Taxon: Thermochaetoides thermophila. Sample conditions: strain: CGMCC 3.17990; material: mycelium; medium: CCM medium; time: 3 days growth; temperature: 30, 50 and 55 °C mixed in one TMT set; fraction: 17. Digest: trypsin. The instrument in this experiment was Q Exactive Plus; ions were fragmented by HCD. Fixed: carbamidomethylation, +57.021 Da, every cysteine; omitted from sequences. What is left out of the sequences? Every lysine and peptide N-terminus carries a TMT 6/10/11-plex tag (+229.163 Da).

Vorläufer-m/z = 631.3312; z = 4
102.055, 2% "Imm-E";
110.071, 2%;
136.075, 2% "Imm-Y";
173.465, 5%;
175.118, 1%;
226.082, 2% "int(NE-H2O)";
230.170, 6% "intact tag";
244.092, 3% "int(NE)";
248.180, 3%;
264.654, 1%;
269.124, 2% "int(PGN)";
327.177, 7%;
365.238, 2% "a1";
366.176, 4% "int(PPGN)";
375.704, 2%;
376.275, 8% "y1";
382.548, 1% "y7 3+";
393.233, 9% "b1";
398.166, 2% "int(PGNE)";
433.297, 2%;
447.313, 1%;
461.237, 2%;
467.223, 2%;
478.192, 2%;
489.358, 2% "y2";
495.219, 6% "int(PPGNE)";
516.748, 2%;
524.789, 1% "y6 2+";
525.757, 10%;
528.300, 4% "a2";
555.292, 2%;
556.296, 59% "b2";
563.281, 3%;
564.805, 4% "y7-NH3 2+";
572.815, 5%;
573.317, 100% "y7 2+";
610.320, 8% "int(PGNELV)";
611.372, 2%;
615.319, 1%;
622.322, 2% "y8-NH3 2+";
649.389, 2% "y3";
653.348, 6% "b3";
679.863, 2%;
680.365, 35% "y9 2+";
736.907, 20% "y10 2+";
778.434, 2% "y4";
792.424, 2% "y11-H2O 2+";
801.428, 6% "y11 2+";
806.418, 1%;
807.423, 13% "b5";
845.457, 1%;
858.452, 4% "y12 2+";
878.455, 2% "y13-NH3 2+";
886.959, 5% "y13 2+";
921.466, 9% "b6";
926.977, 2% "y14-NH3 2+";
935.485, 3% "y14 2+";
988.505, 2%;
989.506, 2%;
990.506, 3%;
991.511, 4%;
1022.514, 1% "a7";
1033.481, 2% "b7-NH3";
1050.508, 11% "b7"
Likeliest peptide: YYPPGNELVDPNRECIK, probability 99%
Precursor error: -3.3 ppm
Share of listed intensity explained: 84%
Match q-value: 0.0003
From protein: WSC domain-containing protein (CTHT_0037010, G0S7P0)
Protein positions: 165-181
Protein's organism: Chaetomium thermophilum
Precursor neutral mass: 2521.296 Da